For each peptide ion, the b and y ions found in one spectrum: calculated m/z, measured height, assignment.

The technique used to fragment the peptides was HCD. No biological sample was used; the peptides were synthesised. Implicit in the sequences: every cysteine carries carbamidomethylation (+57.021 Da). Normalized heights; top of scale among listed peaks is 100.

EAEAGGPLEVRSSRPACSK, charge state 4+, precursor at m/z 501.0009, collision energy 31
	147.113 3 y1
	201.087 14 b2
	234.145 2 y2
	330.130 2 b3
	383.205 2 y10+++
	394.175 1 y3
	426.219 3 y11+++
	463.914 2 y12+++
	496.265 41 y13+++
	515.272 36 y14+++
	524.769 1 y9++
	534.279 100 y15+++
	557.958 47 y16+++
	562.265 3 y5
	574.304 5 y10++
	600.972 2 y17+++
	638.825 8 y11++
	695.367 7 y12++
	743.893 12 y13++
	772.404 8 y14++
	800.915 22 y15++
	805.398 1 y7
	836.433 4 y16++

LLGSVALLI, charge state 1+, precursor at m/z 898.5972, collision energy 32
	227.175 51 b2
	245.186 44 y2
	284.197 72 b3
	371.229 36 b4
	541.334 100 b6
	654.419 39 b7

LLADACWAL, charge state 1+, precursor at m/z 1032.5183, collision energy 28
	227.175 23 b2
	484.277 59 b5
	549.249 50 y4
	644.307 100 b6
	830.387 82 b7

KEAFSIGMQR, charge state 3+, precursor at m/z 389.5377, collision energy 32
	175.119 24 y1
	217.613 2 y3++
	246.123 1 y4++
	258.145 7 b2
	282.145 1 b5++
	303.178 21 y2
	329.182 5 b3
	346.181 1 y6++
	434.218 13 y3
	476.250 6 b4
	491.239 100 y4
	563.282 17 b5
	604.324 6 y5
	676.366 1 b6
	691.356 1 y6
	733.388 1 b7

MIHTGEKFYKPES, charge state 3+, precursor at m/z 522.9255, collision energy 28
	235.092 2 y2
	245.132 11 b2
	332.145 57 y3
	335.155 1 b6++
	382.191 18 b3
	385.690 9 y6++
	399.202 3 b7++
	449.737 6 y7++
	460.240 16 y4
	472.737 6 b8++
	483.238 6 b4
	514.258 3 y8++
	540.260 5 b5
	542.769 6 y9++
	554.268 4 b9++
	593.293 29 y10++
	618.316 5 b10++
	623.304 24 y5
	661.822 100 y11++
	666.842 2 b11++
	669.302 15 b6
	718.364 30 y12++
	731.363 3 b12++
	770.372 19 y6
	797.397 8 b7
	898.467 3 y7
	944.466 1 b8
	1084.531 5 y9
	1107.529 1 b9
	1185.579 4 y10